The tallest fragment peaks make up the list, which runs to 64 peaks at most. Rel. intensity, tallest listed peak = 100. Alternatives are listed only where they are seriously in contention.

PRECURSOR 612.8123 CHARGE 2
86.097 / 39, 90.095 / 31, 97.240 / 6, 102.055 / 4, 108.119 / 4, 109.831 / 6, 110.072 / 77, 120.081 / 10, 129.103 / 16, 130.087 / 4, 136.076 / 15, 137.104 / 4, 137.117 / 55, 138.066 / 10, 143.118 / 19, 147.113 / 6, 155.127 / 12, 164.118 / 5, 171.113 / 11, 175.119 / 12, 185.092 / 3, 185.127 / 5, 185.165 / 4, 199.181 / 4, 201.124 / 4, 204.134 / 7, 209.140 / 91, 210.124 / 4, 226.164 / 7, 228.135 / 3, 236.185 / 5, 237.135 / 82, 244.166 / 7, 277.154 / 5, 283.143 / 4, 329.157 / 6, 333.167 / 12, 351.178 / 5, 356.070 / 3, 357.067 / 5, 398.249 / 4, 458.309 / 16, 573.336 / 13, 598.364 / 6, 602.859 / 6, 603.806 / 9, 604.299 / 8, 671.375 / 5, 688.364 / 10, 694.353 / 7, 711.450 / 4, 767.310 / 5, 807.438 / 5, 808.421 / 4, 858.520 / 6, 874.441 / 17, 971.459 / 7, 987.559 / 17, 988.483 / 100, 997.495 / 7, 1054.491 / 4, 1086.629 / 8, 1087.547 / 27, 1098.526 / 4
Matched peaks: y1 175.119, y4 458.309, y5 573.336, y6 688.364, y7 874.441, y8 988.483, y9 1087.547, b2 237.135, b3 351.178, b6 767.310, y8-NH3 971.459, b3-H2O 333.167, a2 209.140, parent-H2O 2+ 603.806, parent-NH3 2+ 604.299, int LA 185.127, L/I immonium 86.097, H immonium 110.072
Leading candidate: HVNWDDVLAR
ID confidence: 0.99
Monoisotopic mass: 1223.6047 Da | Mass error: +4.3 ppm | Intensity explained: 59% | Bonds covered: 7 of 9 | From protein: Ribosomal protein S6 kinase (S6k, P91656) | Location: 340-349 | Species: Drosophila melanogaster

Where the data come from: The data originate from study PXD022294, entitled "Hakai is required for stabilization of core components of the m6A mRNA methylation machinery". The sample was prepared from Drosophila melanogaster. Sample conditions: strain: S2R+; material: cells; silac mix: Hakai knockdown (heavy) vs lacZ control knockdown (light), forward. Enzymatic digestion was performed using trypsin. Note that the data were acquired on Q Exactive Plus with HCD fragmentation.